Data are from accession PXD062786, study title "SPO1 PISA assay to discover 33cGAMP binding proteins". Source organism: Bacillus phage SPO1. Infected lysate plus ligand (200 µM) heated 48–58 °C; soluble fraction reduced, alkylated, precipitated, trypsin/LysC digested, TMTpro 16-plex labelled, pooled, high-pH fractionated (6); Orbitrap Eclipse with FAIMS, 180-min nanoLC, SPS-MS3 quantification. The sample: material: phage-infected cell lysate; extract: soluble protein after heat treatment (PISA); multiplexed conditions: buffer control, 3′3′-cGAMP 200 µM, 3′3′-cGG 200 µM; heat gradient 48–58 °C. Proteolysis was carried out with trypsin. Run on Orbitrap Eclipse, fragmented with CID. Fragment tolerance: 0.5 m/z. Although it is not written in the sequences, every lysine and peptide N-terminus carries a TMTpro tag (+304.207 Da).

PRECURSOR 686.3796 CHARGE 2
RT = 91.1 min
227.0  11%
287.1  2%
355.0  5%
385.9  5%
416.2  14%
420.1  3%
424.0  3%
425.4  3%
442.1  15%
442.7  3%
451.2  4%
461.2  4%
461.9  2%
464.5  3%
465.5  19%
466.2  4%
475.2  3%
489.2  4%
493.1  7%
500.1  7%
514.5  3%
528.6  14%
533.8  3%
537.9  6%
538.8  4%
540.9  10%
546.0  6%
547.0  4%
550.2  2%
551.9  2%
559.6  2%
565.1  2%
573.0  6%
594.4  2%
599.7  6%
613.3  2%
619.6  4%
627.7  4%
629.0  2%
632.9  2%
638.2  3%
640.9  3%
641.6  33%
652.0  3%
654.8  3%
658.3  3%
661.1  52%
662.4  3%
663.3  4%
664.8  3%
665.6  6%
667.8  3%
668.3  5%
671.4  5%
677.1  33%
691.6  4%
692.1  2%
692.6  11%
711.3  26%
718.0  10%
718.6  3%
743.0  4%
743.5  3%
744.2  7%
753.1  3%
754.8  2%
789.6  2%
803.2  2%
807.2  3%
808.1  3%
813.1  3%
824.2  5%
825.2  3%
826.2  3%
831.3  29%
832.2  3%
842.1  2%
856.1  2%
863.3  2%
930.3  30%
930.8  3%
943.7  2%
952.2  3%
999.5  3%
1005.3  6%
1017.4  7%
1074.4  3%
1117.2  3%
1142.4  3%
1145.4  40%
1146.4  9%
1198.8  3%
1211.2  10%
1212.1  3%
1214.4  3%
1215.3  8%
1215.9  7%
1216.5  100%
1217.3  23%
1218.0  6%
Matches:
- GLADGLVSGAAH (99%)
Mods: only the fixed ones
Share of listed intensity explained: 50%
Backbone bonds with an ion: 9 of 11
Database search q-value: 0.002
Precursor neutral mass: 1370.745 Da
Order not shown by the fragments: G1-L2, A3-D4
Peak assignments:
227.0	y2
355.0	y4
424.0	y5-H2O
442.1	y5
475.2	b2
540.9	y6
661.1	b4
677.1	precursor-H2O(2+)
711.3	y8
718.0	b5
831.3	b6
832.2	b6 13C
930.3	b7
1017.4	b8
1074.4	b9
1145.4	b10
1146.4	b10 13C
1216.5	b11